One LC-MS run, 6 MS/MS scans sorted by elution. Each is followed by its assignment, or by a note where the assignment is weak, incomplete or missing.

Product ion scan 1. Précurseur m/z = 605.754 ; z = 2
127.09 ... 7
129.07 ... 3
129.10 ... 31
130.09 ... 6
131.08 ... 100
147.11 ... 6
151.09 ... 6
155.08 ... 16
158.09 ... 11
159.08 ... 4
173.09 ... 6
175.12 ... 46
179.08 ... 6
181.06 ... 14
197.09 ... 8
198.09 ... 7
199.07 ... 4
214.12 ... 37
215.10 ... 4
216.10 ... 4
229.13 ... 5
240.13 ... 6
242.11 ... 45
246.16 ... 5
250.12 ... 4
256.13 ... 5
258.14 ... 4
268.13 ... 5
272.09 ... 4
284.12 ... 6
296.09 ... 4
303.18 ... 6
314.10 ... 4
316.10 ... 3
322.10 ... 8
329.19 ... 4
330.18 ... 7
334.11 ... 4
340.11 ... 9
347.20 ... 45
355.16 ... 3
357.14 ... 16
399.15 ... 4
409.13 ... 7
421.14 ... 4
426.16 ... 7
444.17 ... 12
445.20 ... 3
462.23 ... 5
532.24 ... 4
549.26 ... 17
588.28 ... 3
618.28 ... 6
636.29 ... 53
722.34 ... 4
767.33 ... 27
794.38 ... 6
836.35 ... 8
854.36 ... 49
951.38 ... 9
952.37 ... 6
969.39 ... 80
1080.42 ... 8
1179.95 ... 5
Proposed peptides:
1. [Delta:H(2)C(2)]-SQDSMSSDTAR	very likely
Calculated mass: 1209.4932 Da
Fragment assignments: 155.08 int(TA-H2O), 158.09 y1-NH3, 173.09 int(TA), 175.12 y1, 214.12 a2, 229.13 y2-NH3, 242.11 b2, 246.16 y2, 316.10 int(DSM-H2O), 329.19 y3-H2O, 330.18 y3-NH3, 334.11 int(DSM), 340.11 b3-NH3, 347.20 y3, 357.14 b3, 421.14 int(DSMS), 426.16 b4-H2O, 444.17 b4, 445.20 y4-NH3, 462.23 y4, 532.24 y5-NH3, 549.26 y5, 618.28 y6-H2O, 636.29 y6, 767.33 y7, 836.35 y8-H2O, 854.36 y8, 951.38 y9-H2O, 952.37 y9-NH3, 969.39 y9, 1080.42 y10-NH3

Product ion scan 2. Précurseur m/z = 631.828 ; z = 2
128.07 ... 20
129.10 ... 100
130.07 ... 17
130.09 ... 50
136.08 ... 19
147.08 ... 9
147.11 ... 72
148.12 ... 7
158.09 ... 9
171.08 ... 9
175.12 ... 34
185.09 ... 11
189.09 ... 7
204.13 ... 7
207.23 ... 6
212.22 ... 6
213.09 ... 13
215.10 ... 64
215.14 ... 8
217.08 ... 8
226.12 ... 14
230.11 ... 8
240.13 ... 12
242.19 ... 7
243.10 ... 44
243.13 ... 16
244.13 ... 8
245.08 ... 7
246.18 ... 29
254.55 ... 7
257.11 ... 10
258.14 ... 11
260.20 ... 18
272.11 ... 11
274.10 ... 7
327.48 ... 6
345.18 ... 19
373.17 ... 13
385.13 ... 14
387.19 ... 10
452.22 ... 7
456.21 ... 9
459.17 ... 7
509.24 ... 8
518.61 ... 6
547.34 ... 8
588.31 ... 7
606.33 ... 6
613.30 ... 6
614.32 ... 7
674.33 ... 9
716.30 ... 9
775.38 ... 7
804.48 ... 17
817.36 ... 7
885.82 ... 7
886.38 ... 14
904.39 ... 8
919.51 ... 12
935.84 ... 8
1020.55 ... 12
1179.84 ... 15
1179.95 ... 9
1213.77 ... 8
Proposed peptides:
1. [Delta:H(2)C(2)]-SETDKETSLVK	toss-up
Fragment assignments: 129.10 y1-H2O, 130.09 y1-NH3, 147.11 y1, 215.10 a2, 243.10 b2, 246.18 y2, 345.18 int(TDK), 373.17 int(DKE), 459.17 b4, 509.24 b9++, 547.34 y5, 716.30 b6, 804.48 y7, 817.36 b7, 886.38 b8-H2O, 904.39 b8, 919.51 y8, 1020.55 y9

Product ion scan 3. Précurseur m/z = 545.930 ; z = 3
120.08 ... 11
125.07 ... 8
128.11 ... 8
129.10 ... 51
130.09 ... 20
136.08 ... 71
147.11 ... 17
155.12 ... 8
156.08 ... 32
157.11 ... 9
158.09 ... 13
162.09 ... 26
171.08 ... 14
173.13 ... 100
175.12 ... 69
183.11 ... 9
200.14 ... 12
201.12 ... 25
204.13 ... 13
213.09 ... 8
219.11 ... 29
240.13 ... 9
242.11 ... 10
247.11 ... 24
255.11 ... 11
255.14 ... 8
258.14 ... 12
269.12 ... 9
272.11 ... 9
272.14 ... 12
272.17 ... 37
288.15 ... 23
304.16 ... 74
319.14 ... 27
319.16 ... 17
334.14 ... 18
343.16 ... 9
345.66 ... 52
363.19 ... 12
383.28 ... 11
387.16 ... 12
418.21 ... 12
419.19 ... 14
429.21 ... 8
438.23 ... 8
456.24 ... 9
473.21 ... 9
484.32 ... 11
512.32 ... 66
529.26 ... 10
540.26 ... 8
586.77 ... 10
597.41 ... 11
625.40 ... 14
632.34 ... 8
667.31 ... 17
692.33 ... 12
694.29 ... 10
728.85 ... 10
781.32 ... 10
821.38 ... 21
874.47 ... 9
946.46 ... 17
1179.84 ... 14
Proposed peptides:
1. [Delta:H(2)C(2)]-YGSIIDRDDRDER	very likely
Calculated mass: 1634.7649 Da
Fragment assignments: 136.08 Imm-Y, 157.11 y1-H2O, 158.09 y1-NH3, 162.09 a1, 175.12 y1, 219.11 a2, 240.13 int(GSI-H2O), 247.11 b2, 258.14 int(GSI), 288.15 y4++, 304.16 y2, 334.14 b3, 345.66 y5++, 387.16 int(DRD), 419.19 y3, 429.21 b4-H2O, 540.26 p-NH3+++, 586.77 y9-NH3++, 946.46 b8

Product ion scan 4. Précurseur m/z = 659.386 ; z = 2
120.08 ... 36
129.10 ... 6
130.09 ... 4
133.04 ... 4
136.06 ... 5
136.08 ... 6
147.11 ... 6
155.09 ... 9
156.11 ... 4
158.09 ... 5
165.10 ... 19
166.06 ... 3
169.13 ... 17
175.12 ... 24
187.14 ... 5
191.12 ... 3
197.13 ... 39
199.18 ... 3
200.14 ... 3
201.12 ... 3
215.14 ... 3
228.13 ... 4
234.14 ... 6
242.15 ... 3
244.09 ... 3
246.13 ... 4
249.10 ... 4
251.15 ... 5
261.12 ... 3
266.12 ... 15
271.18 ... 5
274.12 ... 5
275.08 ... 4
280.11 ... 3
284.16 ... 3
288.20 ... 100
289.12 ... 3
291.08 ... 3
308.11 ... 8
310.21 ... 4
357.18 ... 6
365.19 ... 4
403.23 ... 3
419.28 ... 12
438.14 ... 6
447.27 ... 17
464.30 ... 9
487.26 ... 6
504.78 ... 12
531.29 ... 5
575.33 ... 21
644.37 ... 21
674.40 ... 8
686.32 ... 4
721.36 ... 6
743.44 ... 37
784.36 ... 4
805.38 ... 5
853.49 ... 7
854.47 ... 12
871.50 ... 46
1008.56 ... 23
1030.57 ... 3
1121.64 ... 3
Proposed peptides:
1. [Delta:H(2)C(2)]-LGLHQVLQDLR	very likely
Calculated mass: 1316.7565 Da
Fragment assignments: 158.09 y1-NH3, 169.13 a2, 175.12 y1, 197.13 b2, 200.14 int(QV-CO), 228.13 int(QV), 242.15 int(LQ), 244.09 int(QD), 251.15 int(LH), 266.12 int(HQ), 271.18 y2-NH3, 288.20 y2, 310.21 b3, 357.18 int(LQD), 365.19 int(HQV), 403.23 y3, 419.28 a4, 447.27 b4, 504.78 y8++, 531.29 y4, 575.33 b5, 644.37 y5, 674.40 b6, 743.44 y6, 853.49 y7-H2O, 854.47 y7-NH3, 871.50 y7, 1008.56 y8, 1030.57 b9, 1121.64 y9

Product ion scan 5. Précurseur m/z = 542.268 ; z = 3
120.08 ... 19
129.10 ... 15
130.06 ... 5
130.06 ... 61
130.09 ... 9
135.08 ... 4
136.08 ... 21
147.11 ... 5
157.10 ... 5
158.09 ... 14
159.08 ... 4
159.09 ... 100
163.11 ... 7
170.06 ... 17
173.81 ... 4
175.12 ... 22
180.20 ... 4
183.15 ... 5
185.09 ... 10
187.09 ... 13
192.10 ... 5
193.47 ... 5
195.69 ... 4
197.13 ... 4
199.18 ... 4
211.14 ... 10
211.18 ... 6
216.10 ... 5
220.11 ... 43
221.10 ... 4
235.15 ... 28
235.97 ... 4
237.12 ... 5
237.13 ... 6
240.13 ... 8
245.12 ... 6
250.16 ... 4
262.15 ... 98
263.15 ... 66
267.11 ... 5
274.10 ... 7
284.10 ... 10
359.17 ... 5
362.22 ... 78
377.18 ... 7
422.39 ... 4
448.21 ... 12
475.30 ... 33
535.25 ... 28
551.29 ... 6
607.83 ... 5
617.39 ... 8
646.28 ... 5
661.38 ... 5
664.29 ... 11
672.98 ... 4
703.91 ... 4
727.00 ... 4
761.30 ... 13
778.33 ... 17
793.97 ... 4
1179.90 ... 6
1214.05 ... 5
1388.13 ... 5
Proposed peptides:
1. [Delta:H(2)C(2)]-VHVLWWNESADSR	very likely
Calculated mass: 1623.7794 Da
Fragment assignments: 158.09 y1-NH3, 159.08 int(SA), 159.09 Imm-W, 175.12 y1, 216.10 y4-NH3++, 235.15 a2, 237.13 int(HV), 245.12 y2-NH3, 262.15 y2, 263.15 b2, 274.10 int(SAD), 359.17 y3-H2O, 362.22 b3, 377.18 y3, 448.21 y4, 475.30 b4, 535.25 y5, 646.28 y6-H2O, 661.38 b5, 664.29 y6, 761.30 y7-NH3, 778.33 y7

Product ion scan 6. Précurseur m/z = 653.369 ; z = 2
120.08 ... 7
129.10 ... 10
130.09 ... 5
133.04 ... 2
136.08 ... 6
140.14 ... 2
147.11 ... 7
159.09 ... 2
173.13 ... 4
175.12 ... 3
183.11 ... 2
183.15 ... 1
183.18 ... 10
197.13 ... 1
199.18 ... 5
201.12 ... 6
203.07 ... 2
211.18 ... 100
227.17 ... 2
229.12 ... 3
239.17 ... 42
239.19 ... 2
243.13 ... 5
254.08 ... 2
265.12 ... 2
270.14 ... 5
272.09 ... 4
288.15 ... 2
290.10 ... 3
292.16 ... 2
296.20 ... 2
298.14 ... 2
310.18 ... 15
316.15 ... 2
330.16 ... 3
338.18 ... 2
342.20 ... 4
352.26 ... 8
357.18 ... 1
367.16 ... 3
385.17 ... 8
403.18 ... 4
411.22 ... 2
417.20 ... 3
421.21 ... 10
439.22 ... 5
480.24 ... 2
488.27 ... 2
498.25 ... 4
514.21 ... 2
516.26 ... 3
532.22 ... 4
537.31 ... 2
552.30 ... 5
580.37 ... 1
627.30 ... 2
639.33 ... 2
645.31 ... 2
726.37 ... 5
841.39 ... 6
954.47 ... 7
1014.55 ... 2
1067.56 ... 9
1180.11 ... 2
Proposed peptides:
1. [Delta:H(2)C(2)]-IVLLDSSLEYK	very likely
Calculated mass: 1304.7228 Da
Fragment assignments: 129.10 y1-H2O, 130.09 y1-NH3, 136.08 Imm-Y, 147.11 y1, 173.13 int(SL-CO), 183.11 int(SL-H2O), 199.18 int(LL-CO), 201.12 int(SL), 203.07 int(DS), 211.18 a2, 227.17 int(LL), 229.12 int(LD), 239.17 b2, 243.13 int(LE), 270.14 int(SSL-H2O), 272.09 int(DSS-H2O), 288.15 int(SSL), 290.10 int(DSS), 292.16 y2-H2O, 298.14 int(LDS-H2O), 310.18 y2, 316.15 int(LDS), 330.16 int(SLE), 342.20 int(LLD), 352.26 b3, 403.18 int(LDSS), 417.20 int(SSLE), 421.21 y3-H2O, 439.22 y3, 552.30 y4, 580.37 b5, 639.33 y5, 726.37 y6, 841.39 y7, 954.47 y8, 1067.56 y9

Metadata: Taxonomy: Homo sapiens. Recorded for this sample: strain: OCI-AML5; material: cells. Proteins were proteolysed with trypsin. Setup: Q Exactive HF, HCD.